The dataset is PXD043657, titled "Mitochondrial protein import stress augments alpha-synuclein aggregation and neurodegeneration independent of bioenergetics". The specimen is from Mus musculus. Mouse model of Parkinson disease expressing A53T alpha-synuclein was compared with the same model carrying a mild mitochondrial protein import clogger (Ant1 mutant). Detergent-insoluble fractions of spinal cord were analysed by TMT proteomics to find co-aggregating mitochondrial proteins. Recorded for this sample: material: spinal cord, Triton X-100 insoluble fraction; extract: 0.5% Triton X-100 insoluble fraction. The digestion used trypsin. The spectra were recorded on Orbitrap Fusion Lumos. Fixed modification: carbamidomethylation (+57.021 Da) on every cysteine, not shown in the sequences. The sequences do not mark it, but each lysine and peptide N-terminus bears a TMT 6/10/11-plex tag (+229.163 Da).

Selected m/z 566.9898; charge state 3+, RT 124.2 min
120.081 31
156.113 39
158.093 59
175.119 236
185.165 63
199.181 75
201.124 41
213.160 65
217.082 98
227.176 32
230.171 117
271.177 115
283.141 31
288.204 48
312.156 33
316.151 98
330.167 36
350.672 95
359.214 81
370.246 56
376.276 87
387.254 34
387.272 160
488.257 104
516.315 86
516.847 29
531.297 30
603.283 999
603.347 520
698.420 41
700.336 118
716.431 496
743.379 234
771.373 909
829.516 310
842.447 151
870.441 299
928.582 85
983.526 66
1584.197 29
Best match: EEDPAVLISEVLR (prob. 99%)
Modifications: only the fixed ones
Chemical formula: C72[13C]4H128N17[15N]O25
Theoretical neutral mass: 1697.9403 Da
Backbone bonds with an ion: 12 of 12
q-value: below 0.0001
Protein's organism: Mus musculus
Neutral mass: 1697.948 Da
Assignments: 175.119 y1; 288.204 y2; 387.272 y3; 516.315 y4; 603.347 y5; 716.431 y6; 829.516 y7; 928.582 y8; 359.214 b1; 488.257 b2; 603.283 b3; 700.336 b4; 771.373 b5; 870.441 b6; 983.526 b7; 158.093 y1-NH3; 271.177 y2-NH3; 370.246 y3-NH3; 698.420 y6-H2O; 743.379 a5; 842.447 a6; 185.165 internal VL-CO; 199.181 internal LI-CO; 201.124 internal IS; 213.160 internal VL; 217.082 internal SE; 227.176 internal LI; 312.156 internal ISE-H2O; 316.151 internal SEV; 330.167 internal ISE; 230.171 intact tag